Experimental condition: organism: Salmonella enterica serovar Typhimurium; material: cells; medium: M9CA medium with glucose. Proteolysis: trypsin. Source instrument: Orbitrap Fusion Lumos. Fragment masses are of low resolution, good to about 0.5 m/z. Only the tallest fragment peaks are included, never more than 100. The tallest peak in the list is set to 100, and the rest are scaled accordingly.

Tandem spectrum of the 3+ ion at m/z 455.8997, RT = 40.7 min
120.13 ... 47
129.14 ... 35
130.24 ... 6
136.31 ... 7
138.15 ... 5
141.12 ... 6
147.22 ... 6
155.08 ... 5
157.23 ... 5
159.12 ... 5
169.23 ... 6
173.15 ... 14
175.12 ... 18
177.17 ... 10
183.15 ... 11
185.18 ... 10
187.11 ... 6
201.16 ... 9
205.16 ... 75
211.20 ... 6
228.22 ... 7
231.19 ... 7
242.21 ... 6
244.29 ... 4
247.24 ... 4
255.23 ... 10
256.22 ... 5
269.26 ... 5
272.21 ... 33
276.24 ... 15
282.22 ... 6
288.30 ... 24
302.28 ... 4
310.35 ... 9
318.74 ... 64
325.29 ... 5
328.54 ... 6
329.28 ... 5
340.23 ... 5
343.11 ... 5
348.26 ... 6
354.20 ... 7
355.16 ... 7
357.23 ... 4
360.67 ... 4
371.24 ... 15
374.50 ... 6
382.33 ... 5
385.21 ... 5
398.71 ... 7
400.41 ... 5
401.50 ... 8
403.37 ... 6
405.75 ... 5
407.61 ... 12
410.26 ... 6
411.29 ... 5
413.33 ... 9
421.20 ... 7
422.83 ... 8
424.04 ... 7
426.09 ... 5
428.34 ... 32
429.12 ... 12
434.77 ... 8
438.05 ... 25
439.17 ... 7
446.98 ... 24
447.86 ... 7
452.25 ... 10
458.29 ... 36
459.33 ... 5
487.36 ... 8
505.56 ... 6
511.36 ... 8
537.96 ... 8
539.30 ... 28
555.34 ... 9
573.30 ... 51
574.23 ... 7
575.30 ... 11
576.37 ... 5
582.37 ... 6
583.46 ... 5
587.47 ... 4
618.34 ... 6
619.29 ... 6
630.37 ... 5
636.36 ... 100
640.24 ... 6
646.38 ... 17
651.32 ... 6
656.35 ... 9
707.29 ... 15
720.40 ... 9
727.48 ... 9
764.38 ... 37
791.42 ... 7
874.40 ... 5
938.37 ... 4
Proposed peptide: KVTVM(ox)AM(ox)DSVPR, 0.99
PTMs: oxidation on M5 and oxidation on M7; Molecular formula: C56H100N16O19S2; Calculated monoisotopic mass: 1364.6792 Da; Precursor mass error: -1.4 ppm; Bonds covered: 11 of 11; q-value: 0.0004; Observed mass: 1364.677 Da; Order taken from the database: none
Assignments:
m/z 175.12: y1
m/z 228.22: b2
m/z 255.23: y2-NH3
m/z 272.21: y2
m/z 288.30: b5++
m/z 329.28: b3
m/z 354.20: y3-NH3
m/z 360.67: y6++
m/z 371.24: y3
m/z 410.26: b4-H2O
m/z 428.34: b4
m/z 458.29: y4
m/z 459.33: y4 M+1
m/z 555.34: y5-H2O
m/z 573.30: y5
m/z 574.23: y5 M+1
m/z 575.30: b5
m/z 576.37: b5 M+1
m/z 619.29: y11++
m/z 646.38: b6
m/z 720.40: y6
m/z 791.42: y7
m/z 938.37: y8